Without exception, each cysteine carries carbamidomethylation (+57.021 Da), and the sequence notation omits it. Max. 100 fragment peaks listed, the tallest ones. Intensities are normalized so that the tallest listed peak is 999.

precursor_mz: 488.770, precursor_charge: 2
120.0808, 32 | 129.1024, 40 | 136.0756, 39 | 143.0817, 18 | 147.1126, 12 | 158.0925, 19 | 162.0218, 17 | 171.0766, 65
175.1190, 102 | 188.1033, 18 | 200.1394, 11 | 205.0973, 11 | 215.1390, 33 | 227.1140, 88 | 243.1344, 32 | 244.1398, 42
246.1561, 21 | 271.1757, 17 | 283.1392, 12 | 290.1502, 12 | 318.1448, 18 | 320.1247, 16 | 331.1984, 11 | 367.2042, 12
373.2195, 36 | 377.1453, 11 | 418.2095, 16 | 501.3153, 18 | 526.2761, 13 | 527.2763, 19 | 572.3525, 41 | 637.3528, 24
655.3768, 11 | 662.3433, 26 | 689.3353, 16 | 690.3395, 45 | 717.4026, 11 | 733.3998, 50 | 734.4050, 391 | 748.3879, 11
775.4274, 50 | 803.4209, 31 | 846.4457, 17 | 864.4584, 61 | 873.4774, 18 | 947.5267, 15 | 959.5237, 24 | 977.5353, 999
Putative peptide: SRPGQYIR
Certainty: almost certain
Modified residues: none; Theoretical neutral mass: 975.5250 Da; Backbone bonds with an ion: 4 of 7; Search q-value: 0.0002; Taxon: Homo sapiens; Observed mass: 975.525 Da; Order not fixed by the main ion series: S1-R2, P3-Q5
Peak assignments: 136.08 (imm. Y), 158.09 (y1-NH3), 175.12 (y1), 227.11 (b2-NH3), 244.14 (b2), 271.18 (y2-NH3), 367.20 (y6++), 526.28 (b5), 689.34 (b6), 733.40 (y6)

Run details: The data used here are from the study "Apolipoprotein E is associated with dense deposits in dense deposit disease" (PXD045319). Organism of origin: Homo sapiens. The study compares the glomerular proteome of two forms of C3 glomerulopathy, dense deposit disease and C3 glomerulonephritis, to explain why deposits appear dense only in dense deposit disease. Glomeruli were laser-microdissected from kidney biopsies of patient cases and controls and analysed by label-free LC-MS/MS. Sample conditions: material: laser-microdissected glomeruli (FFPE kidney biopsy). The digest was prepared with trypsin.